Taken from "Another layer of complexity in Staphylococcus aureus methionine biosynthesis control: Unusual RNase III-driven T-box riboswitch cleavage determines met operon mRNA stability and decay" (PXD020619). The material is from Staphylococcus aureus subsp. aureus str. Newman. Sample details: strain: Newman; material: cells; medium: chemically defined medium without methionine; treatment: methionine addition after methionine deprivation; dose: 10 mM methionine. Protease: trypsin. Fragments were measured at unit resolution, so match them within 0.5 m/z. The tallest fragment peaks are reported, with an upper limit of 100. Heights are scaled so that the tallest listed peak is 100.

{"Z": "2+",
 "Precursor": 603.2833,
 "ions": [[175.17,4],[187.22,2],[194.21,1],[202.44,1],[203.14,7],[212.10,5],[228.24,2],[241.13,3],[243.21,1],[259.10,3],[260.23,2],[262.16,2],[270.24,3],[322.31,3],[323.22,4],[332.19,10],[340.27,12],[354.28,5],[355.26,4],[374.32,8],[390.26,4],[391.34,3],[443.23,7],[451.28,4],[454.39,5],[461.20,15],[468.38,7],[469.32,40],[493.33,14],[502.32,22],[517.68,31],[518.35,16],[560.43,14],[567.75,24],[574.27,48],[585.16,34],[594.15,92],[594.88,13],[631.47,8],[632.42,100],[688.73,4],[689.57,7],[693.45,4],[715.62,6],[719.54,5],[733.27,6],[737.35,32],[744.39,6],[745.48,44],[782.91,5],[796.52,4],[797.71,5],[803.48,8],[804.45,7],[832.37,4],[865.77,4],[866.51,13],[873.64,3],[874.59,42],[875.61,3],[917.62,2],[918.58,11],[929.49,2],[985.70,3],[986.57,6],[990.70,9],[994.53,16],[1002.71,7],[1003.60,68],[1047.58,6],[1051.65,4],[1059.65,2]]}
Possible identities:
1. AMEELYEQGK[+8.0142] [99%]
Elemental formula: C45[13C]6H80N10[15N]2O19S; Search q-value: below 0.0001; Neutral mass: 1204.552 Da; Order not shown by the fragments: none
Peak identities:
175.17  a2
194.21  y2-H2O
203.14  b2
212.10  y2
322.31  y3-H2O
323.22  y3-NH3
332.19  b3
340.27  y3
443.23  b4-H2O
451.28  y4-H2O
461.20  b4
469.32  y4
493.33  y8-H2O++
502.32  y8++
567.75  y9++
574.27  b5
594.15  precursor-H2O++
632.42  y5
737.35  b6
745.48  y6
866.51  b7
874.59  y7
875.61  y7 13C
986.57  y8-NH3
994.53  b8
1003.60  y8
1051.65  b9